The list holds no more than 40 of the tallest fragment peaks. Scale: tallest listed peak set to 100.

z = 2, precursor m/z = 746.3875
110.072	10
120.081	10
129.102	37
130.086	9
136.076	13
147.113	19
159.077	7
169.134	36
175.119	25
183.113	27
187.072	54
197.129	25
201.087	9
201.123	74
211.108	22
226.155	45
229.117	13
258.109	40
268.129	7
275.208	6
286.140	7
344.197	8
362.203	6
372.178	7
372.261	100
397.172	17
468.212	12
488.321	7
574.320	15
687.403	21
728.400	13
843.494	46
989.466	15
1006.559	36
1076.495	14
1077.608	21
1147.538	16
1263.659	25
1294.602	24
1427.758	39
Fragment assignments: y3 372.261, a2 201.123, internal-GE 187.072, y8 843.494, internal-PK 226.155, internal-GEA 258.109, y1-H2O 129.102, y9 1006.559, y12 1263.659, b2-H2O 211.108, y6 687.403, y1 147.113, b4-H2O 397.172, y5 574.320, b2 229.117, imm. Y 136.076, b5-H2O 468.212, y1-NH3 130.086, internal-EA 201.087, b3-H2O 268.129, b3 286.140, internal-GE-CO 159.077, y2 275.208
Proposed sequence: EVGEAYGVLSDPKK
P(correct): 99%
Mods: none | Molecular formula: C66H106N16O23 | Monoisotopic mass: 1490.7617 Da | Precursor mass error: -0.8 ppm | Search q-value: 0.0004 | Stretches of unproven order: E1-V2, E4-A5, G7-V8, S10-D11

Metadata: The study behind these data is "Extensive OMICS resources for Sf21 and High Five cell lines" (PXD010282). Species listed for the study: Spodoptera frugiperda and Trichoplusia ni. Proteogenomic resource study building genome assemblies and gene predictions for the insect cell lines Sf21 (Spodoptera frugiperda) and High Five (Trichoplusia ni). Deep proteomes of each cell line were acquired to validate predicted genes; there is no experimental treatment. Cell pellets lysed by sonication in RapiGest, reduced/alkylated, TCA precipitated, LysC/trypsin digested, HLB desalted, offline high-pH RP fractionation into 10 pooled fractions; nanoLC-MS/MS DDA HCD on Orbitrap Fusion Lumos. Experimental condition: strain: Sf21; material: cells; extract: tryptic peptides, high pH reversed-phase prefractionated; method: MaxQuant Andromeda peak list, HCD FTMS. Cleavage enzyme: trypsin. The software merged each recognised isotope cluster into one peak at charge 1.